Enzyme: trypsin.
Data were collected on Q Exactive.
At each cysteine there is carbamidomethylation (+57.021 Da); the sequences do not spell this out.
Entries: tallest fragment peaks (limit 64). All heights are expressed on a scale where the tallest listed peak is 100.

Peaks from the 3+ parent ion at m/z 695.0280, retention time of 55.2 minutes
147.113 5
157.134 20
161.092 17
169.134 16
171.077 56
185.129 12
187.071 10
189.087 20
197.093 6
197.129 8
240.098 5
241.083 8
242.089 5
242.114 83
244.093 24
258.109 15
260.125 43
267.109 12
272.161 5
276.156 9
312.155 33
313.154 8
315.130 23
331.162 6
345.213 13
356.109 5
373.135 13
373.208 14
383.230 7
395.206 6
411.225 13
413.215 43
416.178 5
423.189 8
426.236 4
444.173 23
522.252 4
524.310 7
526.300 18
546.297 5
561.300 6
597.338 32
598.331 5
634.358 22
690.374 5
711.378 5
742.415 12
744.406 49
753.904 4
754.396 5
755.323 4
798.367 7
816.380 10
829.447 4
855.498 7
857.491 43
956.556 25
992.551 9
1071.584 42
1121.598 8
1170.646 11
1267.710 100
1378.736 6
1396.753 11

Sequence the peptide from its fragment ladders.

In neutral form, the 3+ precursor at m/z 695.0280 has a mass of 2082.062 Da.

y ladder, read from the C-terminal end, beginning with water plus a proton (19.018):
y1 147.113: +128.095 = K
y2 276.156: +129.043 = E
y3 413.215: +137.059 = H
y4 526.300: +113.085 = L/I
y5 597.338: +71.038 = A
y6 744.406: +147.068 = F
y7 857.491: +113.085 = L/I
y8 956.556: +99.065 = V
y9 1071.584: +115.028 = D
y10 1170.646: +99.062 = V
y11 1267.710: +97.064 = P
y12 1396.753: +129.043 = E
MH+ exceeds the last y ion by 686.32, corresponding to a gap, not read here

With a proton (1.007) as the starting point, the b ladder from the N-terminus reads:
b2 189.087: +188.080 = a gap, perhaps G + M, or S + T
b3 260.125: +71.038 = A
b4 373.208: +113.083 = L/I
b? 816.380: +443.172 = a gap, not read here

b 373.208 plus y 1396.753 differs from the neutral mass plus two protons by 314.12 = a gap, not read here

So far the sequence reads [188.080]AL[314.12]EPVDVLFALHEK, with masses in place of the unread parts. L is written for L/I.

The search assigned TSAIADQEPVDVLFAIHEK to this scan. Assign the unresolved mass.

188.080 = TS (calculated 188.080)
314.12 = ADQ (calculated 314.123)
Total: 2082.063 Da calculated, 2082.062 Da from the precursor.

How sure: 0.99
Labelled peaks:
147.113: y1
157.134: AI-CO internal
161.092: a2
169.134: PV-CO internal
171.077: b2-H2O
185.129: AI internal
187.071: AD internal
189.087: b2
197.129: PV internal
240.098: QE-H2O internal
242.114: b3-H2O
244.093: DQ internal
258.109: QE internal
260.125: b3
267.109: HE internal
272.161: SAI internal
276.156: y2
312.155: PVD internal
315.130: ADQ internal
345.213: a4
373.135: DQE internal
373.208: b4
395.206: y3-H2O
411.225: PVDV internal
413.215: y3
426.236: b5-H2O
444.173: ADQE internal
524.310: PVDVL internal
526.300: y4
597.338: y5
634.358: y11 2+
744.406: y6
753.904: y13-H2O 2+
754.396: y13-NH3 2+
798.367: b8-H2O
816.380: b8
857.491: y7
956.556: y8
1071.584: y9
1170.646: y10
1267.710: y11
1378.736: y12-H2O
1396.753: y12